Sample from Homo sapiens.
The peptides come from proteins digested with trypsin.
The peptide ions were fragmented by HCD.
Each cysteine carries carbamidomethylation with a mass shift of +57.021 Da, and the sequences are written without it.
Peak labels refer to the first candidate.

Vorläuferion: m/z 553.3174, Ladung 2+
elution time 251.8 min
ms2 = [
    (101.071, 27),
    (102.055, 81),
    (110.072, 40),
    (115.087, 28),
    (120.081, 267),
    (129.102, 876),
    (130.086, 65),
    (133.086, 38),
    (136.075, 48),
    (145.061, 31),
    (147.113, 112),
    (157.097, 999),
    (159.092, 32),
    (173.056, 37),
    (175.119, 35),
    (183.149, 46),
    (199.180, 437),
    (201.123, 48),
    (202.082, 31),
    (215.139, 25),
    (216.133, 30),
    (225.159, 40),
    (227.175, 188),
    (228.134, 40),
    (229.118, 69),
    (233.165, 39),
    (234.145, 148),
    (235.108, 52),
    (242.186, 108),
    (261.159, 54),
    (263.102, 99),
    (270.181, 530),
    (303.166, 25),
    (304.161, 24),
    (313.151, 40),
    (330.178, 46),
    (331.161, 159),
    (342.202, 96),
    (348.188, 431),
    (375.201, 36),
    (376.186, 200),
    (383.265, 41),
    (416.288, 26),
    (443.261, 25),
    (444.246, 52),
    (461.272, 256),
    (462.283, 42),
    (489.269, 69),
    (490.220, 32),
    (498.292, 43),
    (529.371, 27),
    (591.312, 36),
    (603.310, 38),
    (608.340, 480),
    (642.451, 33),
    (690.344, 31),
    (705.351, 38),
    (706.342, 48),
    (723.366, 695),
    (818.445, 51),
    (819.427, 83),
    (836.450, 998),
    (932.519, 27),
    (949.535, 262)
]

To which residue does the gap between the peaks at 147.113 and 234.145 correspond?
The distance between the peaks is 87.032, which fits the residue mass of serine (S), 87.032.

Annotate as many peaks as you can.
120.081 Imm-F; 129.102 a1; 130.086 y1-NH3; 147.113 y1; 157.097 b1; 199.180 int(IL-CO); 201.123 int(LD-CO); 202.082 int(NS); 216.133 y2-H2O; 227.175 int(IL); 228.134 int(LN); 229.118 int(LD); 233.165 int(FL-CO); 234.145 y2; 235.108 int(DF-CO); 242.186 a2; 261.159 int(FL); 263.102 int(DF); 270.181 b2; 330.178 y3-H2O; 331.161 y3-NH3; 342.202 int(ILD); 348.188 y3; 375.201 int(FLN); 376.186 int(LDF); 383.265 b3; 443.261 y4-H2O; 444.246 y4-NH3; 461.272 y4; 489.269 int(ILDF); 498.292 b4; 591.312 y5-NH3; 608.340 y5; 705.351 y6-H2O; 706.342 y6-NH3; 723.366 y6; 818.445 y7-H2O; 819.427 y7-NH3; 836.450 y7; 949.535 y8

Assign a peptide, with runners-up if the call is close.
[Carbamyl]-LILDFLNSK (prob. 0.99)